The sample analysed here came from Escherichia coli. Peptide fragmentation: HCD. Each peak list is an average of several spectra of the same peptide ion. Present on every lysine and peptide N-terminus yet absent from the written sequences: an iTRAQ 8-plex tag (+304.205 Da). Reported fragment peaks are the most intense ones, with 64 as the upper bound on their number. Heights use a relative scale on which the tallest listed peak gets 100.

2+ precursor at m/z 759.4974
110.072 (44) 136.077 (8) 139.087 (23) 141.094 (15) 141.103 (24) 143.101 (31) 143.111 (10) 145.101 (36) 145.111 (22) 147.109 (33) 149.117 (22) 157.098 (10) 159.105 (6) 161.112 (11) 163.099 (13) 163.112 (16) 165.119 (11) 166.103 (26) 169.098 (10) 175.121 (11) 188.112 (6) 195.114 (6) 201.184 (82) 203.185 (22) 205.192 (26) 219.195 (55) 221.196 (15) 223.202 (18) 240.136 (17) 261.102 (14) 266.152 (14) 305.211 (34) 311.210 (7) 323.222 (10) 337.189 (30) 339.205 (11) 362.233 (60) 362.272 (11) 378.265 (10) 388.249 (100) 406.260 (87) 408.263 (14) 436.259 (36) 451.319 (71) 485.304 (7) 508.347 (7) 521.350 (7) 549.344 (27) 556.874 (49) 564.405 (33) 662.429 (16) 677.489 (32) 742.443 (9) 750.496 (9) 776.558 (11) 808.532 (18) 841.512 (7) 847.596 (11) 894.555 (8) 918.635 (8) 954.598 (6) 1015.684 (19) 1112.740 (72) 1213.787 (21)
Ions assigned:
451.319  y1
564.405  y2
677.489  y3
776.558  y4
847.596  y5
918.635  y6
1015.684  y7
508.347  y7++
1112.740  y8
556.874  y8++
406.260  b1
742.443  b5
841.512  b6
954.598  b7
485.304  b2-H2O
378.265  a1
750.496  prec-H2O++
240.136  int. PAA
266.152  int. PPA
337.189  int. PPAA
339.205  int. PAAV
436.259  int. PPAAV
549.344  int. PPAAVL
305.211  whole tag
Assignment: TPPAAVLLK
Conf.: confident
Chemical formula: C57[13C]14H124N16[15N]2O17
Intensity explained: 41%
Bonds covered: 8 of 8
Source protein: Large ribosomal subunit protein uL11 (rplK, P0A7J7)
Location: 73-81
Organism: Escherichia coli